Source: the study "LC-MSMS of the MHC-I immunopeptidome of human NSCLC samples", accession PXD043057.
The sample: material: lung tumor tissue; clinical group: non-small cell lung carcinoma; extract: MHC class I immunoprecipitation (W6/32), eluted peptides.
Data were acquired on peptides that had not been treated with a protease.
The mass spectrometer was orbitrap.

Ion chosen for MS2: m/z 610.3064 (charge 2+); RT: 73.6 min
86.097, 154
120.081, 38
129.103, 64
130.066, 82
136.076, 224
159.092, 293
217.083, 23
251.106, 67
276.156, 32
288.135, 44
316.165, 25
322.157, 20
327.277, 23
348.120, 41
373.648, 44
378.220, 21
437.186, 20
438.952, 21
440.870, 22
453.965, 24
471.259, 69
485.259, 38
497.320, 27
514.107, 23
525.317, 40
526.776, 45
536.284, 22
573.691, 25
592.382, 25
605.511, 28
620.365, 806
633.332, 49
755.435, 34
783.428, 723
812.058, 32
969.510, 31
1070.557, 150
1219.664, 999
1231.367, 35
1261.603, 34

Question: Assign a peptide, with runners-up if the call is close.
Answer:
1. NRVLHYWTM 95%

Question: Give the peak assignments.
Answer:
- 86.097: immonium L/I
- 136.076: immonium Y
- 159.092: immonium W
- 251.106: y2
- 288.135: internal WT
- 437.186: y3
- 485.259: b7++
- 526.776: b8-H2O++
- 620.365: b5
- 755.435: a6
- 783.428: b6
- 969.510: b7
- 1070.557: b8